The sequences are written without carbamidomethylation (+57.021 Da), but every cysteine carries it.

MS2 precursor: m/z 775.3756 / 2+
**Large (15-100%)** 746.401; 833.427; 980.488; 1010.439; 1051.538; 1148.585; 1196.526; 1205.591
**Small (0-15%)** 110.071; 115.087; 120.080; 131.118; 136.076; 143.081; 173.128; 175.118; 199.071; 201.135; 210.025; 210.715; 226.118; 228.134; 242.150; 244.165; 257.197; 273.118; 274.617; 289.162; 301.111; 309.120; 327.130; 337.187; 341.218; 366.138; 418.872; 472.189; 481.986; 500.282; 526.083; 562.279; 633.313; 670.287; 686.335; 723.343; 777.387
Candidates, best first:
- ESQGPAFSLANCLR - 99%
Modifications: only the fixed ones; Molecular formula: C65H104N20O22S; Calculated monoisotopic mass: 1548.7355 Da; Mass error: +0.8 ppm; Bond coverage: 9 of 13; Source protein: Uncharacterized protein (CHLRE_06g249750v5, A0A2K3DLW7); Residues: 720-733; Precursor neutral mass: 1548.737 Da; Order not fixed by the main ion series: E1-Q3, N11-L13
Ions assigned: y8 980.488; y11 1205.591; y10 1148.585; y7 833.427; y9 1051.538; y6 746.401; y5 633.313; b3-H2O 327.130; y4 562.279; y1 175.118; internal GPA 226.118; F immonium 120.080; internal SQG 273.118; b2-H2O 199.071

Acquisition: The sample is from Chlamydomonas reinhardtii. Experimental condition: material: cells, membrane-enriched pellet; treatment: control (UV-B blocked); time: 16 h; medium: High Salt Medium. Peptides were produced with trypsin as the protease. Instrument: Q Exactive HF.